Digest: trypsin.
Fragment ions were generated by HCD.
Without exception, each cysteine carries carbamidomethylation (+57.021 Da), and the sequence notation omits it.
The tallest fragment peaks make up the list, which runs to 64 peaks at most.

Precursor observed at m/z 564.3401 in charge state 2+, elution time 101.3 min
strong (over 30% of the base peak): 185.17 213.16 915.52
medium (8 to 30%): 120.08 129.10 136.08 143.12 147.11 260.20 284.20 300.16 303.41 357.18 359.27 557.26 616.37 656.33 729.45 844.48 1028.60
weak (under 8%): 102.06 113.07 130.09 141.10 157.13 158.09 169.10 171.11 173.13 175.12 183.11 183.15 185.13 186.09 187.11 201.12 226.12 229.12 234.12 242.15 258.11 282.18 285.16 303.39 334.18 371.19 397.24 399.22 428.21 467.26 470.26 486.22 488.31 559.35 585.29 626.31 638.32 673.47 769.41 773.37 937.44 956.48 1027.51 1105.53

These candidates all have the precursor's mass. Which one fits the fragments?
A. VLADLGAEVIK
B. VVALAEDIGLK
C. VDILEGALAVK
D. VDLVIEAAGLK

Answer A: VLADLGAEVIK.

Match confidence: very strong, 99%
Fragment annotation:
147.11 y1
260.20 y2
359.27 y3
488.31 y4
559.35 y5
616.37 y6
729.45 y7
844.48 y8
915.52 y9
1028.60 y10
213.16 b2
284.20 b3
399.22 b4
769.41 b8
129.10 y1-H2O
130.09 y1-NH3
185.17 a2
143.12 int. LG-CO
157.13 int. LA-CO
171.11 int. LG
185.13 int. LA
201.12 int. DL-CO
229.12 int. DL
242.15 int. LGA
258.11 int. GAE
300.16 int. LAD
357.18 int. ADLG
371.19 int. LGAE
102.06 imm E